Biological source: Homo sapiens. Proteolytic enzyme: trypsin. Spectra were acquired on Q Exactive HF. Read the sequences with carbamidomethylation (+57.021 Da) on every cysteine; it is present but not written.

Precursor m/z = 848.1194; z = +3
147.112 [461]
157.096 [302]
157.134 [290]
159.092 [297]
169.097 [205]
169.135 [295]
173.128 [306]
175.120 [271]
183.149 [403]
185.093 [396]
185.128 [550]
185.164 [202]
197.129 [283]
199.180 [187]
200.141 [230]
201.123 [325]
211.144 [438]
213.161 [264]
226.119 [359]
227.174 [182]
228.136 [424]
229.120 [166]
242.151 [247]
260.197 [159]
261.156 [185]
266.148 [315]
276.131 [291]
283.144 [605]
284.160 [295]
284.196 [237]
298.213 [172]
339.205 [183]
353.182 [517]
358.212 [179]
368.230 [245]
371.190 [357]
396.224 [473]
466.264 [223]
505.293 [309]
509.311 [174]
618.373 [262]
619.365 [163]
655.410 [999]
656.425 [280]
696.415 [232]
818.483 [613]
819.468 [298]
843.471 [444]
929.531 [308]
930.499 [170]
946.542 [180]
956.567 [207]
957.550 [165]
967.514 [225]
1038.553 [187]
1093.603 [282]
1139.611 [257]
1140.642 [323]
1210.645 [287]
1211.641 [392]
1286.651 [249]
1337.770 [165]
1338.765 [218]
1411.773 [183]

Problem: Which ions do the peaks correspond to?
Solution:
ion	m/z
y1	147.112
a2	183.149
b2	211.144
y2	260.197
b3	339.205
internal PLF	358.212
internal PANI	396.224
internal PANII	509.311
y6	655.410
b6	696.415
y7	818.483
b7	843.471
y8	946.542
b8	956.567
y9	1093.603
b10-H2O	1139.611

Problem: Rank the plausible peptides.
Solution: IPQPLFFINSEYFQYPANIIK - 0.99

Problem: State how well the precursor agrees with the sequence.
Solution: The calculated m/z comes out at 848.1175, for an error of +2.2 ppm.

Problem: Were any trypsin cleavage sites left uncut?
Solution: It has none.

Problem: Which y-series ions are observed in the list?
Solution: y1, y2, y6, y7, y8 and y9.

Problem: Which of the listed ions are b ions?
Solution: b2, b3, b6, b7 and b8.